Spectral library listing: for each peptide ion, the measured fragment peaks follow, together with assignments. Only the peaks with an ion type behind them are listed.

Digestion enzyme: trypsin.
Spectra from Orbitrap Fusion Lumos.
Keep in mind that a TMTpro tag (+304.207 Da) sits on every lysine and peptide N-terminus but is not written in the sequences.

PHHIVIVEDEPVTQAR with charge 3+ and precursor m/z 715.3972
110.071,0.293 = imm H; 213.159,0.027 = int. IV; 223.155,0.050 = int. HI-CO; 251.149,0.029 = int. HI; 270.166,0.032 = b2++; 305.214,0.044 = cleaved tag
338.695,1.000 = b3++; 395.237,0.586 = b4++; 444.771,0.500 = b5++; 475.261,0.049 = y4; 501.314,0.151 = b6++; 511.331,0.134 = a2
539.325,0.802 = b2; 550.848,0.030 = b7++; 574.325,0.018 = y5; 648.390,0.044 = a3; 654.358,0.041 = y6-NH3; 671.381,0.299 = y6
676.384,0.094 = b3; 782.414,0.027 = y7-H2O; 789.464,0.036 = b4; 800.423,0.278 = y7; 888.534,0.023 = b5; 915.450,0.140 = y8
1026.474,0.031 = y9-H2O; 1044.493,0.231 = y9; 1143.562,0.227 = y10; 1256.645,0.204 = y11; 1355.709,0.208 = y12; 1356.716,0.224 = y12 M+1
1468.803,0.036 = y13; 1469.800,0.046 = y13 M+1
Confidence: secure

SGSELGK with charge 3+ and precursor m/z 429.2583
226.164,0.051 = y1++; 254.676,0.020 = y2++; 305.215,0.078 = cleaved tag; 392.248,0.063 = b1; 421.274,0.012 = a2; 431.259,0.012 = b2-H2O
449.269,0.179 = b2; 451.321,0.239 = y1; 508.343,1.000 = y2; 518.290,0.211 = b3-H2O; 536.301,0.323 = b3; 621.427,0.102 = y3
637.349,0.271 = a4; 647.335,0.071 = b4-H2O; 665.344,0.852 = b4
Confidence: probable

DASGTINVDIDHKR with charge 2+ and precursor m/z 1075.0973
175.119,0.057 = y1; 305.216,0.039 = cleaved tag; 420.242,0.347 = b1; 491.278,0.102 = b2; 570.370,0.053 = int. HK; 578.310,0.134 = b3
607.421,0.086 = y2; 635.332,0.060 = b4; 727.450,0.075 = y3-NH3; 736.378,0.082 = b5; 744.480,1.000 = y3; 849.464,0.092 = b6
859.502,0.077 = y4; 865.473,0.063 = y13++; 963.508,0.091 = b7; 972.593,0.361 = y5; 1062.576,0.055 = b8; 1066.591,0.542 = precursor-NH3++
1087.630,0.059 = y6; 1177.602,0.157 = b9; 1178.604,0.211 = b9 M+1; 1300.726,0.101 = y8; 1405.705,0.128 = b11; 1571.870,0.035 = y11
1572.874,0.056 = y11 M+1; 1729.951,0.078 = y13
Confidence: secure

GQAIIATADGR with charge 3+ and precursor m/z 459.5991
158.092,0.027 = y1-NH3; 175.118,0.036 = y1; 215.113,0.030 = y2-NH3; 232.140,0.327 = y2; 286.642,0.019 = y6-H2O++; 305.213,0.017 = cleaved tag
330.140,0.039 = y3-NH3; 347.166,0.059 = y3; 359.155,0.010 = int. ATAD; 362.235,0.071 = b1; 401.176,0.020 = y4-NH3; 418.203,0.081 = y4
462.298,0.056 = a2; 490.294,0.533 = b2; 519.251,0.246 = y5; 533.335,0.166 = a3; 561.331,1.000 = b3; 572.277,0.068 = y6-H2O
590.288,0.430 = y6; 646.419,0.080 = a4; 674.414,0.374 = b4; 685.362,0.062 = y7-H2O; 703.371,0.342 = y7; 787.499,0.017 = b5
816.457,0.015 = y8
Confidence: secure